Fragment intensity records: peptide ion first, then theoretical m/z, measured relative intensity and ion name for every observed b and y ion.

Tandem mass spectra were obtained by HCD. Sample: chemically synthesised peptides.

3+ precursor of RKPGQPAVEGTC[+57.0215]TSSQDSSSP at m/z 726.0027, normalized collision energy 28
m/z: 116.071, rel: 999, assignment: y1
m/z: 203.103, rel: 359, assignment: y2
m/z: 285.203, rel: 72, assignment: b2
m/z: 368.217, rel: 69, assignment: b7^2
m/z: 417.751, rel: 129, assignment: b8^2
m/z: 482.272, rel: 72, assignment: b9^2
m/z: 510.783, rel: 21, assignment: b10^2
m/z: 561.307, rel: 36, assignment: b11^2
m/z: 567.336, rel: 123, assignment: b5
m/z: 641.322, rel: 67, assignment: b12^2
m/z: 691.846, rel: 102, assignment: b13^2
m/z: 735.362, rel: 182, assignment: b14^2
m/z: 778.878, rel: 145, assignment: b15^2
m/z: 834.494, rel: 62, assignment: b8
m/z: 842.907, rel: 157, assignment: b16^2
m/z: 900.421, rel: 320, assignment: b17^2
m/z: 943.937, rel: 204, assignment: b18^2
m/z: 963.537, rel: 54, assignment: b9
m/z: 987.453, rel: 199, assignment: b19^2
m/z: 1030.969, rel: 318, assignment: b20^2

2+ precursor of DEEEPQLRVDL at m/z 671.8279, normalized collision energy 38
m/z: 132.102, rel: 38, assignment: y1
m/z: 245.077, rel: 801, assignment: b2
m/z: 247.129, rel: 52, assignment: y2
m/z: 346.197, rel: 10, assignment: y3
m/z: 374.119, rel: 179, assignment: b3
m/z: 420.751, rel: 93, assignment: y7^2
m/z: 485.272, rel: 35, assignment: y8^2
m/z: 502.298, rel: 171, assignment: y4
m/z: 503.162, rel: 16, assignment: b4
m/z: 615.382, rel: 152, assignment: y5
m/z: 743.441, rel: 123, assignment: y6
m/z: 840.494, rel: 999, assignment: y7
m/z: 969.536, rel: 103, assignment: y8
m/z: 997.458, rel: 22, assignment: b8
m/z: 1098.579, rel: 81, assignment: y9
m/z: 1211.554, rel: 4, assignment: b10

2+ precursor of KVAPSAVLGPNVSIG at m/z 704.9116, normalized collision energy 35
m/z: 189.123, rel: 847, assignment: y2
m/z: 228.171, rel: 205, assignment: b2
m/z: 276.155, rel: 213, assignment: y3
m/z: 299.208, rel: 900, assignment: b3
m/z: 327.203, rel: 275, assignment: b7^2
m/z: 375.224, rel: 33, assignment: y4
m/z: 383.745, rel: 78, assignment: b8^2
m/z: 412.255, rel: 155, assignment: b9^2
m/z: 460.782, rel: 85, assignment: b10^2
m/z: 483.293, rel: 105, assignment: b5
m/z: 489.267, rel: 20, assignment: y5
m/z: 517.803, rel: 233, assignment: b11^2
m/z: 554.330, rel: 347, assignment: b6
m/z: 567.338, rel: 366, assignment: b12^2
m/z: 586.320, rel: 101, assignment: y6
m/z: 610.854, rel: 87, assignment: b13^2
m/z: 643.341, rel: 77, assignment: y7
m/z: 653.398, rel: 949, assignment: b7
m/z: 667.396, rel: 50, assignment: b14^2
m/z: 756.425, rel: 45, assignment: y8
m/z: 766.482, rel: 999, assignment: b8
m/z: 823.504, rel: 910, assignment: b9
m/z: 855.493, rel: 25, assignment: y9
m/z: 920.556, rel: 15, assignment: b10
m/z: 1034.599, rel: 651, assignment: b11
m/z: 1110.615, rel: 19, assignment: y12
m/z: 1133.668, rel: 168, assignment: b12
m/z: 1220.700, rel: 148, assignment: b13